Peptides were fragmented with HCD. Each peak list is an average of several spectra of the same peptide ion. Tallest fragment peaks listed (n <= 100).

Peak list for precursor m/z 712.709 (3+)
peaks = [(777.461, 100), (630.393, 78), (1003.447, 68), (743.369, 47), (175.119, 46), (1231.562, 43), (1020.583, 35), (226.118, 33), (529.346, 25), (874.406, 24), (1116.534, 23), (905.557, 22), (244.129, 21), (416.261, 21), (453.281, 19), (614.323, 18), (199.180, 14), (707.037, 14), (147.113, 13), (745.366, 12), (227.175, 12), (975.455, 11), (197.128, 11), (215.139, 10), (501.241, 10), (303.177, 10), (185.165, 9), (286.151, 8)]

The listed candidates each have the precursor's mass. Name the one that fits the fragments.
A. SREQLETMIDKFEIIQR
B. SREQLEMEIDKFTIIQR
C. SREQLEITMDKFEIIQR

B, i.e. SREQLEMEIDKFTIIQR.

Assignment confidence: confident
Marked peaks:
mz,ion
175.119,y1
303.177,y2
416.261,y3
529.346,y4
630.393,y5
777.461,y6
905.557,y7
453.281,y7^2
1020.583,y8
501.241,b4
614.323,b5
743.369,b6
874.406,b7
1003.447,b8
1116.534,b9
1231.562,b10
286.151,y2-NH3
975.455,a8
707.037,precursor-NH3^3
197.128,internal TI-H2O
199.180,internal II-CO
215.139,internal TI
227.175,internal II
244.129,internal DK